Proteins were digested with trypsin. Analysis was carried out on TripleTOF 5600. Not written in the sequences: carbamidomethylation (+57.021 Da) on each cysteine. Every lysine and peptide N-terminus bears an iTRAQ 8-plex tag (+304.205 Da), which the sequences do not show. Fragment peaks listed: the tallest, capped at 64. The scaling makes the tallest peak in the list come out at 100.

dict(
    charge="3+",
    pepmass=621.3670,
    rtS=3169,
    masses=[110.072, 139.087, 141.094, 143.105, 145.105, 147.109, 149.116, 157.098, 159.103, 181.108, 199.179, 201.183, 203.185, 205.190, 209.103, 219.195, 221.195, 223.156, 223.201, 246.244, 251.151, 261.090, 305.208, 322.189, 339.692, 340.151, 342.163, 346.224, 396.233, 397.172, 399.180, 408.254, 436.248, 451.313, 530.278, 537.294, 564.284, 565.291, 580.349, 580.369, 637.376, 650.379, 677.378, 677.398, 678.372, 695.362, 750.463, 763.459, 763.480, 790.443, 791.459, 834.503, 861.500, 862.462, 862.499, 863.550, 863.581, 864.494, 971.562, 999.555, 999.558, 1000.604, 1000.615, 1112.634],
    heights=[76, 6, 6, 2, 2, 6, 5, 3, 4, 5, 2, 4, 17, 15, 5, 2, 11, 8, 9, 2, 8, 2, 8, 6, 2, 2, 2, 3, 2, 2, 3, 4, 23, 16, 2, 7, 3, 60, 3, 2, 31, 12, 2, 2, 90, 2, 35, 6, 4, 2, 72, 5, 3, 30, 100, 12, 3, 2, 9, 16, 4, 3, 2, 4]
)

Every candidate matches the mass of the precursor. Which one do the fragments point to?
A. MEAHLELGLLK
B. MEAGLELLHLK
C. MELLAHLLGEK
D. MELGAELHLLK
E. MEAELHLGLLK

C

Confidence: 99%
Ions assigned: Imm-H = 110.072 | int. AH-CO = 181.108 | int. AH = 209.103 | int. HL-CO = 223.156 | int. HL = 251.151 | a1 = 408.254 | b1 = 436.248 | y1 = 451.313 | a2 = 537.294 | b2 = 565.291 | y2 = 580.369 | y3 = 637.376 | a3 = 650.379 | b3 = 678.372 | y4 = 750.463 | a4 = 763.459 | b4 = 791.459 | a5 = 834.503 | b5 = 862.499 | y5 = 863.550 | a6 = 971.562 | b6 = 999.558 | y6 = 1000.604 | b7 = 1112.634